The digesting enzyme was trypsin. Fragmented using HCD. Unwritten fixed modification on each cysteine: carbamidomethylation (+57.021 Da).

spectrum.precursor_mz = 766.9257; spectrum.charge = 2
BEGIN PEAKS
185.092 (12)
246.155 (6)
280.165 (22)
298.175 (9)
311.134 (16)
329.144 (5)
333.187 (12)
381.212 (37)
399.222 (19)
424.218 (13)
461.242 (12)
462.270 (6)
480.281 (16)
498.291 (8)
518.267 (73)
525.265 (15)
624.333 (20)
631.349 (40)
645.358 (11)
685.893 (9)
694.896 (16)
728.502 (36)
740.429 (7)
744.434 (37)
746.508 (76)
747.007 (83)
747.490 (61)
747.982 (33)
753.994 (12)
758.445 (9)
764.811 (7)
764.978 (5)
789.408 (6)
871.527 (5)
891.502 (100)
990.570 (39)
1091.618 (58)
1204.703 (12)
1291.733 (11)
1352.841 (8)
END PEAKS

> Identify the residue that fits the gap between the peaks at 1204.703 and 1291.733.
For a gap of 87.030, the match is serine (S), with residue mass 87.032.

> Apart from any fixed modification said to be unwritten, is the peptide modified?
Reportable modification: yes; carbamylation on the N-terminus.

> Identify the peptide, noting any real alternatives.
[+43.0058]-TPSLTVFLLGQSAR (prob. 0.99)

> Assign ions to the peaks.
185.09 → internal PS
246.16 → y2
280.17 → internal PSL-18
298.18 → internal PSL
311.13 → b3-18
329.14 → b3
333.19 → y3
399.22 → internal PSLT
424.22 → b4-18
461.24 → y4
498.29 → internal PSLTV
518.27 → y5
525.27 → b5-18
624.33 → b6-18
631.35 → y6
645.36 → internal PSLTVF
685.89 → y13-18^2+
694.90 → y13^2+
744.43 → y7
789.41 → b7
891.50 → y8
990.57 → y9
1091.62 → y10
1204.70 → y11
1291.73 → y12

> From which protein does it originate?
DNA-directed RNA polymerase II subunit RPB1 (POLR2A, P24928), residues 1136 to 1149.

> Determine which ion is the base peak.
m/z 891.502 is assigned as y8, that is, the last 8 residues (FLLGQSAR), charge 1+.

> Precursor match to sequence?
Error +0.7 ppm vs. calculated m/z 766.9252.

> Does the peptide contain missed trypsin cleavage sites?
The peptide contains none.